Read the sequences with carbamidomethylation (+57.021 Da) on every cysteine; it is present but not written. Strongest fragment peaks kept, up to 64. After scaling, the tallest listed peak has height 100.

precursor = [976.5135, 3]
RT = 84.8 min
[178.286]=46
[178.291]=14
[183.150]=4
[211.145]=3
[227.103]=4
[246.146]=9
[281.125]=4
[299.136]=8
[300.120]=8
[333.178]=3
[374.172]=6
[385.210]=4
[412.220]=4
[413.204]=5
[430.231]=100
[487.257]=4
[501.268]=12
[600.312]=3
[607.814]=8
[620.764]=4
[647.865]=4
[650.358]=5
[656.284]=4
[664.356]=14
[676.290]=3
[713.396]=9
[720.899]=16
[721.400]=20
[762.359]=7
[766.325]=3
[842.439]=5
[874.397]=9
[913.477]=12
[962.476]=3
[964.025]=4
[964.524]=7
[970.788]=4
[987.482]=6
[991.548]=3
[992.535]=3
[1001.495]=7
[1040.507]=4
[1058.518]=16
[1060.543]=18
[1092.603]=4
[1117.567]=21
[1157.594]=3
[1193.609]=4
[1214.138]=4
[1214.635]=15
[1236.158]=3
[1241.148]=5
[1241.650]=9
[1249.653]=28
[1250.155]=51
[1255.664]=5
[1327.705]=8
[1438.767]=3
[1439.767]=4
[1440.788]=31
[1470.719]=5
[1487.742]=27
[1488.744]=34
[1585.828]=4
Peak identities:
mz,ion
246.146,y2 +NL
333.178,y3 +S
430.231,y4 +P
501.268,y5 +A
1001.495,y11
1487.742,y15
600.312,b6
713.396,b7 +I
842.439,b8 +E
913.477,b9 +A
1060.543,b10 +F
1117.567,b11 +G
607.814,b12²⁺ +P
1327.705,b13 +L
664.356,b13²⁺
1440.788,b14 +L
720.899,b14²⁺
964.025,b18²⁺
992.535,b19²⁺ +G
1157.594,b23²⁺
1214.138,b24²⁺ +L
1249.653,b25²⁺ +A
412.220,y4-H2O
413.204,y4-NH3
1470.719,y15-NH3
1241.148,b25-NH3²⁺
183.150,int PL-CO
211.145,int PL
227.103,int PE
281.125,int PSN-H2O
299.136,int PSN
374.172,int PEF
385.210,int AIEA
487.257,int LPEF
721.400,b14²⁺ M+1
964.524,b18²⁺ M+1
1241.650,b25-NH3²⁺ M+1
1250.155,b25²⁺ M+1
1488.744,y15 M+1
Proposed peptide: KASQNAIEAFGPLLPEFLGGSADLAPSNL
Conf.: secure, 99%
Calculated monoisotopic mass: 2926.5076 Da; Precursor mass error: +3.8 ppm; Organism: Escherichia coli; Termini: one end was not made by the enzyme; Residues the ladder does not order: K1-A6, P15-L18, G20-D23, N28-L29

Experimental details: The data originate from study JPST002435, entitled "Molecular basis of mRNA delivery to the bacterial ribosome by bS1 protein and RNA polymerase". Source species: Escherichia coli. Sample details: fraction: peptide SEC fraction 6. Proteins were digested with trypsin. MS2 spectra: HCD, acquired on Orbitrap Fusion Lumos.